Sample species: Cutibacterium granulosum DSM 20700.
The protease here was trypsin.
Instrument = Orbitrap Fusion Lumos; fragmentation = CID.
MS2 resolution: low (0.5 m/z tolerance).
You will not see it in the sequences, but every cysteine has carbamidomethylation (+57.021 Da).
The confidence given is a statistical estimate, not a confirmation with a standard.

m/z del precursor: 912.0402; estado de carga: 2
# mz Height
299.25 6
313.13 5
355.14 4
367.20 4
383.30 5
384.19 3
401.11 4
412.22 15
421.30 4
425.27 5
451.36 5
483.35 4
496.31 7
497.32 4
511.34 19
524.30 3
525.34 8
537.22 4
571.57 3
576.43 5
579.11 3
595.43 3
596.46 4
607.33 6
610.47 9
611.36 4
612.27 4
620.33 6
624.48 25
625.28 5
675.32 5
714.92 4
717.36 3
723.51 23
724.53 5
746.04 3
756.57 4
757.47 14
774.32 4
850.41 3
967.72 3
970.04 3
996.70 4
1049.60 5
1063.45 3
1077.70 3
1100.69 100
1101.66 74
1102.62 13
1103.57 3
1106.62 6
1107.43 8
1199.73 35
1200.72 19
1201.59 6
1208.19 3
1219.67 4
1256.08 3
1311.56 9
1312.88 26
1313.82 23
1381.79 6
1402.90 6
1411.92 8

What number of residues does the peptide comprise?
Peptide length = 16 residues.

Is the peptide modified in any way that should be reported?
No, nothing to report.

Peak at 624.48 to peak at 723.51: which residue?
The peaks are 99.03 apart, matching valine (V) with residue mass 99.07.

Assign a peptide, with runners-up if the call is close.
1) VAQLVIVPFVHAQFVR (0.99)

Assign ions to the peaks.
b3 299.25; b4 412.22; y3 421.30; a5 483.35; b5 511.34; a6 596.46; y5 620.33; b6 624.48; b7 723.51; b7 M+1 724.53; y6 757.47; b9 967.72; y9 1100.69; y9 M+1 1101.66; y10 1199.73; y10 M+1 1200.72; y11 1312.88; y11 M+1 1313.82; b13 1402.90; y12 1411.92

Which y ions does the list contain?
y3, y5, y6, y9, y10, y11 and y12.

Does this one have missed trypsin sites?
No site was missed.